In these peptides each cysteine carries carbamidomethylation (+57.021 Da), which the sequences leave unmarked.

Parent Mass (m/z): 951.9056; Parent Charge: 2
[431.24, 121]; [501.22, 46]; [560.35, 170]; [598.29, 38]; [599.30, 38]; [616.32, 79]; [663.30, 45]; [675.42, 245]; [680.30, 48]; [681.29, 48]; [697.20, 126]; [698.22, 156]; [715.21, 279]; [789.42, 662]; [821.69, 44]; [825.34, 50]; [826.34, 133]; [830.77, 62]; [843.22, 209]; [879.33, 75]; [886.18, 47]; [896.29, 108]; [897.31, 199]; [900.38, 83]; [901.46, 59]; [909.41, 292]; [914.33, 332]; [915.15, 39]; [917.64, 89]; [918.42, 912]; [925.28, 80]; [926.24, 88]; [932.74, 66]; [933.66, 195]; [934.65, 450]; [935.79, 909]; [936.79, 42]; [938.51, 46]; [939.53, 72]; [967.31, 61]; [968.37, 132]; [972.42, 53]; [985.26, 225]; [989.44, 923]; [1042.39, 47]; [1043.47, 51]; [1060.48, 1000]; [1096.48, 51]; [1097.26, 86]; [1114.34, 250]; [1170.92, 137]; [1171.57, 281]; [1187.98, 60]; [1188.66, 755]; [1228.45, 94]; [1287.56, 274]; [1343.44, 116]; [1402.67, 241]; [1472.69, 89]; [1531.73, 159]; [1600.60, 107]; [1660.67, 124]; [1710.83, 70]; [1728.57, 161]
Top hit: NQEEDVQAAENDEQQR
Probability: 99%
Runners-up: none in contention
PTMs: none; Formula: C73H115N25O35; Share of listed intensity explained: 76%; Cleavages seen: 14 of 15; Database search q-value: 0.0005; Organism: Saccharomyces cerevisiae; Order taken from the database: N1-Q2
Fragment ions: 431.24 y3 | 501.22 b4 | 560.35 y4 | 598.29 b5-H2O | 616.32 b5 | 675.42 y5 | 697.20 b6-H2O | 698.22 b6-NH3 | 715.21 b6 | 789.42 y6 | 825.34 b7-H2O | 826.34 b7-NH3 | 830.77 y14^2 | 843.22 b7 | 896.29 b8-H2O | 897.31 b8-NH3 | 900.38 y7-H2O | 914.33 b8 | 915.15 b8 isotope | 918.42 y7 | 967.31 b9-H2O | 968.37 b9-NH3 | 972.42 y8-NH3 | 985.26 b9 | 989.44 y8 | 1042.39 y9-H2O | 1043.47 y9-NH3 | 1060.48 y9 | 1096.48 b10-H2O | 1114.34 b10 | 1171.57 y10-NH3 | 1188.66 y10 | 1228.45 b11 | 1287.56 y11 | 1343.44 b12 | 1402.67 y12 | 1472.69 b13 | 1531.73 y13 | 1600.60 b14 | 1660.67 y14 | 1710.83 b15-H2O | 1728.57 b15

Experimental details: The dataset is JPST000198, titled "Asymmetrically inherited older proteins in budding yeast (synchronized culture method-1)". The sample was taken from Saccharomyces cerevisiae. The sample: material: daughter cells; treatment: alpha-factor synchronization; time: one cell cycle after G1 release; fraction: fraction 1. Protease: trypsin. Instrument of acquisition: LTQ Orbitrap. MS2 resolution: low (0.5 m/z tolerance).